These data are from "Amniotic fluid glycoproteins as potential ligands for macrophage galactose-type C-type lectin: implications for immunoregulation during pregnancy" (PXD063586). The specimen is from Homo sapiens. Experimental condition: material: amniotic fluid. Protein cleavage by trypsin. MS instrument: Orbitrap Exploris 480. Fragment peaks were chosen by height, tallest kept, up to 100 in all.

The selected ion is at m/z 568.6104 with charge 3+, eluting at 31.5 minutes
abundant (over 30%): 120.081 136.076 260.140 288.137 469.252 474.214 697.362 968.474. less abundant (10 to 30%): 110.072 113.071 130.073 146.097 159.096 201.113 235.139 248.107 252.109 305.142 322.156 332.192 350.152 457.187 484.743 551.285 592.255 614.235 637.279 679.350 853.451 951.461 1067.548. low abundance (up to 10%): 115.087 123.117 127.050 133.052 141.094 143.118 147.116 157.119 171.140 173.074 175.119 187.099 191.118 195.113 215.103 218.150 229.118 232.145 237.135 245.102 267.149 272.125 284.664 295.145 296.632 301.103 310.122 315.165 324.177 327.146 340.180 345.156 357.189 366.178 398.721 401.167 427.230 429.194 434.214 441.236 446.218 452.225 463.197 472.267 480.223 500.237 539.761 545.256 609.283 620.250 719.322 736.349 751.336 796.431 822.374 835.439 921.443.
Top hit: [Delta:H(2)C(2)]-FNWYVDGVEVHNAK
Conf.: fairly high
Modifications: an acetaldehyde adduct on the N-terminus; Theoretical neutral mass: 1702.8104 Da; Backbone bonds with an ion: 11 of 13; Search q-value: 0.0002; Precursor neutral mass: 1702.809 Da; Order taken from the database: F1-N2, A13-K14
Fragment assignments:
| m/z | ion |
|---|---|
| 110.072 | imm(H) |
| 120.081 | imm(F) |
| 136.076 | imm(Y) |
| 146.097 | a1+ |
| 215.103 | int VD |
| 218.150 | y2+ |
| 229.118 | int VE |
| 237.135 | int VH |
| 252.109 | int HN |
| 260.140 | a2+ |
| 272.125 | int VDG |
| 284.664 | y5++ |
| 288.137 | b2+ |
| 315.165 | y3-NH3+ |
| 322.156 | int WY-CO |
| 332.192 | y3+ |
| 340.180 | y6-H2O++ |
| 350.152 | int WY |
| 366.178 | int EVH |
| 398.721 | y7++ |
| 401.167 | int DGVE |
| 427.230 | y8++ |
| 446.218 | a3+ |
| 452.225 | y4-NH3+ |
| 457.187 | b3-NH3+ |
| 469.252 | y4+ |
| 474.214 | b3+ |
| 480.223 | int EVHN |
| 484.743 | y9++ |
| 609.283 | a4+ |
| 620.250 | b4-NH3+ |
| 637.279 | b4+ |
| 679.350 | y6-H2O+ |
| 697.362 | y6+ |
| 719.322 | b5-NH3+ |
| 736.349 | b5+ |
| 796.431 | y7+ |
| 835.439 | y8-H2O+ |
| 853.451 | y8+ |
| 951.461 | y9-NH3+ |
| 968.474 | y9+ |
| 1067.548 | y10+ |